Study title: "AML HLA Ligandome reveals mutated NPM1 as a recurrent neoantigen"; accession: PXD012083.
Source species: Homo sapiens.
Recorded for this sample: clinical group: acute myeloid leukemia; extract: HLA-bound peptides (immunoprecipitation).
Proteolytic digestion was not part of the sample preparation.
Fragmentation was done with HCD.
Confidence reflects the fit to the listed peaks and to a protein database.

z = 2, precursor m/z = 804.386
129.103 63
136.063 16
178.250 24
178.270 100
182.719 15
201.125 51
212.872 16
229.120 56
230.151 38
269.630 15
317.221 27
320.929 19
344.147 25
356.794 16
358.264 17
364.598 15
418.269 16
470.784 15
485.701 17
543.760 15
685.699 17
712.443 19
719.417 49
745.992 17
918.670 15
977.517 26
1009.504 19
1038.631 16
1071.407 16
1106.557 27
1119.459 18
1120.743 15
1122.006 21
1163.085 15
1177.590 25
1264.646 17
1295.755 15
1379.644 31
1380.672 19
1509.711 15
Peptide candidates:
1) VEDSAEEESTLTKLG (confidence 99%)
Mods: none | Formula: C66H110N16O30 | Backbone bonds with an ion: 8 of 14 | Protein's organism: Homo sapiens | Measured neutral mass: 1606.757 Da
Fragment annotation: 201.125 (a2), 229.120 (b2), 317.221 (y3), 344.147 (b3), 418.269 (y4), 719.417 (y7), 977.517 (y9), 1106.557 (y10), 1177.590 (y11), 1264.646 (y12), 1379.644 (y13)